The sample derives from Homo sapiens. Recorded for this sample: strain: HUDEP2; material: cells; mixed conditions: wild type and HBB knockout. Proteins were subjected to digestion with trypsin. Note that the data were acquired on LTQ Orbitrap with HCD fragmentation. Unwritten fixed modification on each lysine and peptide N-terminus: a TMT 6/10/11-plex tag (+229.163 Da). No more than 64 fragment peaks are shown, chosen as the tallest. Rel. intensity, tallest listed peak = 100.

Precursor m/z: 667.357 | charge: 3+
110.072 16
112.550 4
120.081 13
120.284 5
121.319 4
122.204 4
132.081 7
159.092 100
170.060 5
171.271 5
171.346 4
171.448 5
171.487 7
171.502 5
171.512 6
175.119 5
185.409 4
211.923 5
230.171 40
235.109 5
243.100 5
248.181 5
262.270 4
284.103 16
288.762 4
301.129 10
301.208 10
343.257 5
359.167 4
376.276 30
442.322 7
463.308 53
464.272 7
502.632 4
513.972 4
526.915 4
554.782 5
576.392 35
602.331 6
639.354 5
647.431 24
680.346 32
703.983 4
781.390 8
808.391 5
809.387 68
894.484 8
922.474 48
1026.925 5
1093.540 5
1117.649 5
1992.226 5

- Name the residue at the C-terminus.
  The residue is lysine (K).

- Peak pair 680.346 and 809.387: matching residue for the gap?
  Observed 129.041, residue mass 129.043, matched to glutamate (E).

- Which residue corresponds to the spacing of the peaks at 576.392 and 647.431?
  The match is alanine (A): gap 71.039, residue mass 71.037.

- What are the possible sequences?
  AYTDELWNMALSK, secure, 99%

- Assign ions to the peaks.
  376.276 y(1) +K | 463.308 y(2) +S | 576.392 y(3) +L | 647.431 y(4) +A | 301.208 b(1) +A | 464.272 b(2) +Y | 680.346 b(4) +TD | 809.387 b(5) +E | 922.474 b(6) +L | 781.390 a(5) | 894.484 a(6) | 301.129 internal-WN | 159.092 imm. W | 230.171 whole tag

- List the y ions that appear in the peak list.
  y1, y2, y3 and y4.

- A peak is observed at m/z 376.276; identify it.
  m/z 376.276 is labelled y(1), which refers to the last residue (K), charge 1+.